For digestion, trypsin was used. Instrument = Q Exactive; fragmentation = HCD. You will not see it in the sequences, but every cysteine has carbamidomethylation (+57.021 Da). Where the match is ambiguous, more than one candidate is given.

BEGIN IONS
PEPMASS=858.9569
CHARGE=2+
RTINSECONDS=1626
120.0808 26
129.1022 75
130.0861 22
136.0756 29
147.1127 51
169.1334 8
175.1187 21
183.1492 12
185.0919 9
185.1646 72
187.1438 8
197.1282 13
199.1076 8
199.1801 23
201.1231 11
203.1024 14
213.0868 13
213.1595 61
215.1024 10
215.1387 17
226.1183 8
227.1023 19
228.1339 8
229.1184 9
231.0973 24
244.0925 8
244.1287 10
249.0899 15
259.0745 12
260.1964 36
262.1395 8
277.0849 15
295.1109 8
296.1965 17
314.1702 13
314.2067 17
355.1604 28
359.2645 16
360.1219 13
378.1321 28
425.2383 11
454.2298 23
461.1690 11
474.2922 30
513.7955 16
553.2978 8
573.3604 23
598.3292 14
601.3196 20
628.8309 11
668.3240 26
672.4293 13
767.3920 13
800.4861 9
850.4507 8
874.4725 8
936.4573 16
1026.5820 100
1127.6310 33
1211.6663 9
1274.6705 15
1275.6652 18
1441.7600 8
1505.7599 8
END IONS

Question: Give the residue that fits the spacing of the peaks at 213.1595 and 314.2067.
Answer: The peaks are 101.0472 apart, matching threonine (T) with residue mass 101.0477.

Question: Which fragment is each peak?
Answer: 147.1127 -> y1 +K | 260.1964 -> y2 +I | 359.2645 -> y3 +V | 474.2922 -> y4 +D | 573.3604 -> y5 +V | 672.4293 -> y6 +V | 800.4861 -> y7 +Q | 1026.5820 -> y9 +PE | 513.7955 -> y9²⁺ | 1127.6310 -> y10 +T | 1274.6705 -> y11 +M(ox) | 213.1595 -> b2 +VL | 314.2067 -> b3 +T | 129.1022 -> y1-H2O | 130.0861 -> y1-NH3 | 628.8309 -> y11-H2O²⁺ | 296.1965 -> b3-H2O | 425.2383 -> b4-H2O | 185.1646 -> a2 | 850.4507 -> precursor-NH3²⁺ | 187.1438 -> int. LT-CO | 197.1282 -> int. LT-H2O | 199.1076 -> int. TP | 203.1024 -> int. TE-CO | 213.0868 -> int. TE-H2O | 215.1024 -> int. VD | 215.1387 -> int. LT | 227.1023 -> int. PE | 228.1339 -> int. QV | 231.0973 -> int. TE | 249.0899 -> int. M(ox)T | 259.0745 -> int. EM(ox)-H2O | 277.0849 -> int. EM(ox) | 314.1702 -> int. VVD | 355.1604 -> int. PEQ | 360.1219 -> int. TEM(ox)-H2O | 378.1321 -> int. TEM(ox) | 454.2298 -> int. PEQV | 553.2978 -> int. PEQVV | 668.3240 -> int. PEQVVD | 1275.6652 -> y11 13C

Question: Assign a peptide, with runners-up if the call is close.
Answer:
1. VLTEM(ox)TPEQVVDVIK, 99%